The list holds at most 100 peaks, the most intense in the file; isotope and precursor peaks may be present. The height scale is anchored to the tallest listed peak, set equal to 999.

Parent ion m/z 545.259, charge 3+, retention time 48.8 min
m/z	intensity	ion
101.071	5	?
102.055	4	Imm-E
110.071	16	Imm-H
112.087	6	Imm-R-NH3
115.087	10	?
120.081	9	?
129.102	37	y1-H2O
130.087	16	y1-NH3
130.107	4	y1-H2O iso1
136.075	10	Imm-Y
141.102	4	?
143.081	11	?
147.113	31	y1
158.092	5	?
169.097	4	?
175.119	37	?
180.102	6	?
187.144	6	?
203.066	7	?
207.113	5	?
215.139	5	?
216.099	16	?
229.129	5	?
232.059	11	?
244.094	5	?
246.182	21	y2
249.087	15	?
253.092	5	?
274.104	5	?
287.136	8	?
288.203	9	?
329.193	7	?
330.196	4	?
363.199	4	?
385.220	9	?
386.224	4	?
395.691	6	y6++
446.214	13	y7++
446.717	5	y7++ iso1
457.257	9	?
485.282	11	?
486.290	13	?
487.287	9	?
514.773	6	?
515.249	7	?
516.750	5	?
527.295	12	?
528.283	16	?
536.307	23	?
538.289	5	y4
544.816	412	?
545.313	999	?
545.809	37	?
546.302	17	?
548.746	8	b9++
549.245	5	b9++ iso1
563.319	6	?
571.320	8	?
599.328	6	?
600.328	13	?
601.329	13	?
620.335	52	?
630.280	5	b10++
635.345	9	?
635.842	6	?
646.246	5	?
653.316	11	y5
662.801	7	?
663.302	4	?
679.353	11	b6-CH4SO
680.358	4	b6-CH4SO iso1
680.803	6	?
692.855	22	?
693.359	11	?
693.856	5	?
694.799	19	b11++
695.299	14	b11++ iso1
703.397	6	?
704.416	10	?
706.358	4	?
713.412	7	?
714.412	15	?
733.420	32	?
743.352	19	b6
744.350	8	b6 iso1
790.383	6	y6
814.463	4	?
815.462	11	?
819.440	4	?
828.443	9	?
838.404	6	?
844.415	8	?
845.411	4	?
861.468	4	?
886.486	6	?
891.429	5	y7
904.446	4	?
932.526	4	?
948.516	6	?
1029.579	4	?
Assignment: M[Oxidation]RPNIDTHDYEVK
Certainty: very high, 99%
Modified residues: oxidation on M1
Elemental formula: C69H108N20O24S
Intensity explained: 12%
Cleavages seen: 7 of 12
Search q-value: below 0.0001
Residues the ladder does not order: M1-D6
Apparently also in the isolation window: AASQLGSISTR/2 at m/z 545.79, with b2 (143.081) | y1 (175.119) | y3 (363.199) | b6 (528.283) | y5 (563.319) | y6 (620.335) | y7 (733.420) | y9 (948.516)

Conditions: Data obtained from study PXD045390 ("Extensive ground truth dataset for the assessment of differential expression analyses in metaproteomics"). Digestion: trypsin. Mass spectrometer: Orbitrap Exploris 480. Fragmentation method: HCD.